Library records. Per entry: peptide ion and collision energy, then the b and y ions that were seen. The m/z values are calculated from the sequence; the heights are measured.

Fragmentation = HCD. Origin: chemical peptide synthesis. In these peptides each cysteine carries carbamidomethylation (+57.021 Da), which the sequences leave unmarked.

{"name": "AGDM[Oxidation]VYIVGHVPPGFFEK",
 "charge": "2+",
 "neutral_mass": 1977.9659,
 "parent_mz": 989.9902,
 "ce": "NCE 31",
 "ions": [[147.113, 7, "y1"], [244.093, 7, "b3"], [276.155, 6, "y2"], [391.128, 13, "b4"], [423.224, 5, "y3"], [490.197, 9, "b5"], [653.260, 12, "b6"], [724.366, 7, "y6"], [766.344, 5, "b7"], [821.419, 100, "y7"], [920.488, 9, "y8"], [1057.547, 6, "y9"], [1059.493, 7, "b10"], [1114.568, 17, "y10"], [1158.561, 7, "b11"], [1213.636, 11, "y11"], [1326.720, 9, "y12"], [1352.667, 4, "b13"], [1489.784, 6, "y13"]]}

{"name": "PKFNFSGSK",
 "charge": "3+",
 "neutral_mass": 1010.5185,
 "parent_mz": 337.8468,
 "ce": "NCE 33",
 "ions": [[147.113, 76, "y1"], [189.603, 2, "y4^2"], [226.155, 29, "b2"], [234.145, 63, "y2"], [291.166, 76, "y3"], [361.187, 4, "b6^2"], [373.223, 29, "b3"], [378.198, 100, "y4"], [487.266, 9, "b4"], [525.267, 10, "y5"], [639.310, 4, "y6"], [786.378, 3, "y7"]]}

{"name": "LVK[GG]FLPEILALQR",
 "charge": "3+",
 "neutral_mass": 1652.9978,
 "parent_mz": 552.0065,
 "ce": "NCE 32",
 "ions": [[175.119, 8, "y1"], [213.160, 6, "b2"], [300.695, 4, "y5^2"], [303.178, 11, "y2"], [358.229, 2, "b5^2"], [406.755, 6, "b6^2"], [416.262, 36, "y3"], [455.298, 6, "b3"], [470.285, 20, "y8^2"], [471.276, 5, "b7^2"], [487.299, 100, "y4"], [527.818, 1, "b8^2"], [600.383, 95, "y5"], [602.366, 11, "b4"], [713.467, 36, "y6"], [715.450, 35, "b5"], [721.430, 1, "y11^2"], [812.503, 1, "b6"], [842.509, 23, "y7"], [939.562, 22, "y8"], [941.545, 46, "b7"], [1052.646, 2, "y9"], [1054.630, 21, "b8"]]}

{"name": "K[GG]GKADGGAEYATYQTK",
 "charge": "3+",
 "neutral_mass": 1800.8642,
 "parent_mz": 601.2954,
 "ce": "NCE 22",
 "ions": [[147.113, 3, "y1"], [248.160, 7, "y2"], [307.666, 1, "b5^2"], [320.669, 2, "y5^2"], [356.187, 5, "y6^2"], [364.688, 2, "b7^2"], [376.219, 6, "y3"], [400.206, 28, "b8^2"], [428.262, 1, "b3"], [437.719, 28, "y7^2"], [464.728, 100, "b9^2"], [499.299, 1, "b4"], [502.240, 7, "y8^2"], [537.759, 4, "y9^2"], [539.282, 26, "y4"], [546.259, 76, "b10^2"], [581.778, 59, "b11^2"], [614.326, 3, "b5"], [632.302, 22, "b12^2"], [640.330, 69, "y5"], [671.347, 3, "b6"], [711.367, 87, "y6"], [713.833, 3, "b13^2"], [728.369, 9, "b7"], [777.863, 7, "b14^2"], [799.406, 27, "b8"], [828.387, 7, "b15^2"], [874.430, 62, "y7"], [928.448, 49, "b9"], [1003.473, 16, "y8"], [1091.512, 4, "b10"]]}

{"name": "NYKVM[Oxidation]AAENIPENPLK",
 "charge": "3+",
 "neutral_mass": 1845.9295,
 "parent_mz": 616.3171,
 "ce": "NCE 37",
 "ions": [[136.074, 16, "imm. Y"], [147.113, 13, "y1"], [260.197, 6, "y2"], [326.660, 8, "b5^2"], [349.198, 13, "y6^2"], [357.250, 45, "y3"], [362.178, 2, "b6^2"], [397.697, 2, "b7^2"], [406.208, 6, "b3"], [471.293, 21, "y4"], [505.277, 9, "b4"], [600.335, 10, "y5"], [652.312, 8, "b5"], [697.388, 100, "y6"], [723.349, 20, "b6"], [794.387, 12, "b7"], [810.472, 6, "y7"], [923.429, 7, "b8"], [924.515, 5, "y8"], [1037.472, 7, "b9"], [1053.557, 3, "y9"]]}

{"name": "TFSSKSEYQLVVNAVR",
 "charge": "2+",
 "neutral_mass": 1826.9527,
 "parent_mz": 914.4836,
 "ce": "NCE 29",
 "ions": [[175.119, 29, "y1"], [249.123, 16, "b2"], [423.187, 8, "b4"], [459.267, 19, "y4"], [551.282, 6, "b5"], [558.336, 27, "y5"], [638.314, 8, "b6"], [657.404, 25, "y6"], [703.394, 24, "y12^2"], [746.910, 21, "y13^2"], [767.357, 10, "b7"], [770.488, 14, "y7"], [790.426, 36, "y14^2"], [863.960, 10, "y15^2"], [898.547, 27, "y8"], [930.420, 10, "b8"], [1058.479, 8, "b9"], [1061.610, 46, "y9"], [1171.563, 13, "b10"], [1190.653, 33, "y10"], [1277.685, 100, "y11"], [1405.780, 13, "y12"], [1492.812, 11, "y13"], [1579.844, 21, "y14"]]}

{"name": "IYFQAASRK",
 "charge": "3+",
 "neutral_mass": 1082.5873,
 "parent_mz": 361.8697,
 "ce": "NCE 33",
 "ions": [[147.113, 36, "y1"], [231.145, 2, "y4^2"], [277.155, 11, "b2"], [303.214, 2, "y2"], [330.693, 2, "y6^2"], [390.246, 18, "y3"], [404.227, 45, "y7^2"], [461.283, 57, "y4"], [532.320, 100, "y5"], [660.379, 59, "y6"], [807.447, 16, "y7"]]}

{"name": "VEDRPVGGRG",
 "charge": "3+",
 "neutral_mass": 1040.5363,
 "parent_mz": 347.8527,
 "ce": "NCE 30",
 "ions": [[229.118, 2, "b2"], [271.656, 8, "y6^2"], [289.162, 1, "y3"], [346.183, 12, "y4"], [349.706, 39, "y7^2"], [407.220, 44, "y8^2"], [445.252, 5, "y5"], [471.741, 100, "y9^2"], [542.305, 33, "y6"]]}

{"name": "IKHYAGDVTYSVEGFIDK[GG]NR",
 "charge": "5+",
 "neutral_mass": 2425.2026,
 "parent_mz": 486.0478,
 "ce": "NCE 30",
 "ions": [[175.119, 10, "y1"], [242.186, 3, "b2"], [266.154, 4, "y3^2"], [289.162, 21, "y2"], [323.667, 8, "y4^2"], [329.175, 4, "b9^3"], [379.245, 2, "b3"], [380.209, 15, "y5^2"], [393.201, 19, "b7^2"], [442.735, 21, "b8^2"], [453.743, 9, "y6^2"], [481.241, 6, "y11^3"], [482.254, 12, "y7^2"], [493.259, 39, "b9^2"], [531.300, 33, "y3"], [542.309, 6, "b4"], [546.775, 14, "y8^2"], [574.790, 14, "b10^2"], [596.309, 7, "y9^2"], [613.346, 3, "b5"], [618.306, 18, "b11^2"], [639.826, 4, "y10^2"], [646.327, 100, "y4"], [670.367, 4, "b6"], [759.411, 55, "y5"], [785.394, 12, "b7"], [884.462, 10, "b8"], [906.479, 11, "y6"], [963.501, 25, "y7"], [985.510, 8, "b9"], [1092.543, 12, "y8"]]}

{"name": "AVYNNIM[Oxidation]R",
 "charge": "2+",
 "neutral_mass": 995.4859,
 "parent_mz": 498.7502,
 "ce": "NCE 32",
 "ions": [[171.113, 44, "b2"], [175.119, 15, "y1"], [322.154, 15, "y2"], [334.176, 3, "b3"], [413.697, 10, "y6^2"], [435.238, 17, "y3"], [549.281, 46, "y4"], [663.324, 66, "y5"], [826.388, 100, "y6"]]}